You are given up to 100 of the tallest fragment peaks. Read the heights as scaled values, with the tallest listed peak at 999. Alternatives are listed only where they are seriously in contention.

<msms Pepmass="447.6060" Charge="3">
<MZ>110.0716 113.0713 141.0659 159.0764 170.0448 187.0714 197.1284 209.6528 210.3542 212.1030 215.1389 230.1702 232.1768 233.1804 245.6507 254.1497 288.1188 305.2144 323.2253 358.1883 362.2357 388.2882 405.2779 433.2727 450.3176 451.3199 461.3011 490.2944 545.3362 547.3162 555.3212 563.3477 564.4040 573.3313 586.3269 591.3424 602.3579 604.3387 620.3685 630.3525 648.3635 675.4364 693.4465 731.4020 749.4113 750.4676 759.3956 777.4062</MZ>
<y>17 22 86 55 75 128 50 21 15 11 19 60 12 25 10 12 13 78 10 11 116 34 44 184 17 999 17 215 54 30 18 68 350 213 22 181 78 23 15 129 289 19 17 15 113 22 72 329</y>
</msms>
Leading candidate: (tmtpro)-GAGTGELK(tmtpro)
Match probability: 99%
Could also be: none
Error: +0.4 ppm; Matched intensity: 85%; Cleavages seen: 7 of 7; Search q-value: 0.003
Peak annotations:
- 451.3199: y1
- 564.4040: y2
- 777.4062: b6
- 648.3635: b5
- 490.2944: b3
- 573.3313: b4-H2O
- 433.2727: b2
- 591.3424: b4
- 630.3525: b5-H2O
- 187.0714: internal GE
- 362.2357: b1
- 749.4113: a6
- 141.0659: internal GT-H2O
- 305.2144: cleaved tag
- 759.3956: b6-H2O
- 563.3477: a4
- 159.0764: internal GT
- 405.2779: a2
- 750.4676: y4
- 675.4364: y3-H2O
- 693.4465: y3
- 620.3685: a5
- 288.1188: internal TGE

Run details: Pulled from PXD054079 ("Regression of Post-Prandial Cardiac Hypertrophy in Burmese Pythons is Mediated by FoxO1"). Source species: Python bivittatus. The proteins underwent trypsin digestion. Acquired on Q Exactive HF-X. Charge deconvolution was applied to those fragments whose charge was readable.